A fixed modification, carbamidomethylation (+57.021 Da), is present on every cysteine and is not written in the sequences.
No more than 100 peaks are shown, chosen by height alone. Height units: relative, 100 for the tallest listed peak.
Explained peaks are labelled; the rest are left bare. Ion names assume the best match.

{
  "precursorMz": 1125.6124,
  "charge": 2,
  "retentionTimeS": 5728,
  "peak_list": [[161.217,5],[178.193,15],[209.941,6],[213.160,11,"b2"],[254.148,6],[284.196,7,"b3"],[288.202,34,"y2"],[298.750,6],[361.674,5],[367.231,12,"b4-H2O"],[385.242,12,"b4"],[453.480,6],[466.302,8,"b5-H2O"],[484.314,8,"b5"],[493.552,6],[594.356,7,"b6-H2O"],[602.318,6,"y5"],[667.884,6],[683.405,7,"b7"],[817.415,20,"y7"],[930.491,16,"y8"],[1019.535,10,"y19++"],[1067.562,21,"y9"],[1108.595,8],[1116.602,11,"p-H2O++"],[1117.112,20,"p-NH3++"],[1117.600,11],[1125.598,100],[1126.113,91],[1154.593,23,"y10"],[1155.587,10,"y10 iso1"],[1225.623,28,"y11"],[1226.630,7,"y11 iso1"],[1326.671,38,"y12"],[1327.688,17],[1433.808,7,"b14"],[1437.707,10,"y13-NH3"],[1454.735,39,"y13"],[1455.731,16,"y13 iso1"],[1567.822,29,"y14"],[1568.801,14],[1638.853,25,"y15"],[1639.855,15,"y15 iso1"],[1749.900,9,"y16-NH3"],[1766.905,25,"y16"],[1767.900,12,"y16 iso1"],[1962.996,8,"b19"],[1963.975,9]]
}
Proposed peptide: VLATVQALQTASHLSQQADLR
Confidence: 99%
Chemical formula: C96H164N30O32
Error: -1.1 ppm
Residues whose order the peaks leave open: V1-L2, S15-Q16, Q17-D19, L20-R21

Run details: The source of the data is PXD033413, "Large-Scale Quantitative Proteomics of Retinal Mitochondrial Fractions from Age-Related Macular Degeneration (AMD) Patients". This one is from Homo sapiens. Digestion protease: trypsin. These spectra were measured on Orbitrap Fusion Lumos.